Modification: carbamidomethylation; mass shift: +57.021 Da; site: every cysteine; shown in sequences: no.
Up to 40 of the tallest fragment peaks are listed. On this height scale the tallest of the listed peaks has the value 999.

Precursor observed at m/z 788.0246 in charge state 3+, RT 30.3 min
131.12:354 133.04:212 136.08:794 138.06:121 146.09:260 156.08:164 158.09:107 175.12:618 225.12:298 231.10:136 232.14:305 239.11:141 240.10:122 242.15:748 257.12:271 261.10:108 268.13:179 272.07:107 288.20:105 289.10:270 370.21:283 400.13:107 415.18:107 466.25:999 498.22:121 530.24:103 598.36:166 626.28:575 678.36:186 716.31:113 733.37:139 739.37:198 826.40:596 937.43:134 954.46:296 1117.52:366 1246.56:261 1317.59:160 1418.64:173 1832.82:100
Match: IQQCPSTETAEYQSLCPHGR 0.99
Elemental formula: C97H152N30O35S2; Explained intensity: 78%; Backbone bonds with an ion: 14 of 19; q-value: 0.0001; Source protein: Latent-transforming growth factor beta-binding protein 4 (LTBP4, A0A3Q2GSE1); Location: 1220-1239; Protein's organism: Equus caballus; Observed mass: 2361.052 Da
Marked peaks:
ion	m/z
immonium C(cam)	133.04
immonium Y	136.08
y1-NH3	158.09
y1	175.12
b2-NH3	225.12
int. TE	231.10
y2	232.14
b2	242.15
int. QQ	257.12
int. QC-CO	261.10
int. QC	289.10
b3	370.21
int. PSTE	415.18
y4	466.25
b4	530.24
y5	626.28
y6	739.37
y7	826.40
y8-NH3	937.43
y8	954.46
y9	1117.52
y10	1246.56
y11	1317.59
y12	1418.64
y16	1832.82

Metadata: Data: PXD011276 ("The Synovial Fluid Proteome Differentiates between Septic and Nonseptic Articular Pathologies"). Sample source (organism): Equus caballus. Experimental condition: material: synovial fluid; health: healthy; collection: post mortem, abattoir; extract: ProteoMiner low-abundance protein enrichment, on-bead tryptic digest. enzyme=trypsin. Measured on Q Exactive.